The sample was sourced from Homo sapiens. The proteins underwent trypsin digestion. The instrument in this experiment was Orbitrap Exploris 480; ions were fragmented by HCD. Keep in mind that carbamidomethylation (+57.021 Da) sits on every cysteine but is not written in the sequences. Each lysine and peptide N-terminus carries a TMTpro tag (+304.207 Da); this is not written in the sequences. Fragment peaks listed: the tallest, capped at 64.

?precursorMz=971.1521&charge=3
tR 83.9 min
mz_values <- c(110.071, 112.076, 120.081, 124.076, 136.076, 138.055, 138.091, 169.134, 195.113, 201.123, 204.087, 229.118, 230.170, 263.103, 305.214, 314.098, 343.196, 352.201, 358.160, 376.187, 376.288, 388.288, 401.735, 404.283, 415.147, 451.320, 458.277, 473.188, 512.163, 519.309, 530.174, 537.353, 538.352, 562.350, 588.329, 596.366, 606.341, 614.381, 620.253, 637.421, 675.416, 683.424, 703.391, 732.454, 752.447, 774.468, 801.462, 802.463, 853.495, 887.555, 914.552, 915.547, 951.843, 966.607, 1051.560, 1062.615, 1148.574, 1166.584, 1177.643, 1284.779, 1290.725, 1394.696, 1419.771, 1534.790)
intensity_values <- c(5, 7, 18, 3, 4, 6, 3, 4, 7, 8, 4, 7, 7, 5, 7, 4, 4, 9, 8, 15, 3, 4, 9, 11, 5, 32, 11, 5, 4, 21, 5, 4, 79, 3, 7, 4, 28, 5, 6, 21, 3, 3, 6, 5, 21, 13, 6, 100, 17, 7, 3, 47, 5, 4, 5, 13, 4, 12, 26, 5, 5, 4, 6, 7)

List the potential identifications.
VDSPVIFDLEDLDS[+79.9663]ETDVSK, 98%

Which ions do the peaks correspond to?
120.081 imm(F), 201.123 internal-DL-CO, 229.118 internal-DL, 263.103 internal-FD, 305.214 cleaved tag, 358.160 internal-DLE, 376.187 internal-IFD, 376.288 a1+, 404.283 b1+, 451.320 y1+, 473.188 internal-DLED, 519.309 b2+, 538.352 y2+, 588.329 b3-H2O+, 606.341 b3+, 637.421 y3+, 703.391 b4+, 752.447 y4+, 774.468 a5+, 802.463 b5+, 853.495 y5+, 887.555 a6+, 915.547 b6+, 1051.560 y7-H3PO4+, 1062.615 b7+, 1166.584 y8-H3PO4+, 1177.643 b8+, 1290.725 b9+, 1394.696 y10-H3PO4+, 1419.771 b10+, 1534.790 b11+

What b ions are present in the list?
b1, b2, b3, b4, b5, b6, b7, b8, b9, b10 and b11.

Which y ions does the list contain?
y1, y2, y3, y4 and y5.

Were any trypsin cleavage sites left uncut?
Missed sites: 0.

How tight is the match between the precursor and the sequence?
We calculate m/z 971.1501, so the error is +2.1 ppm.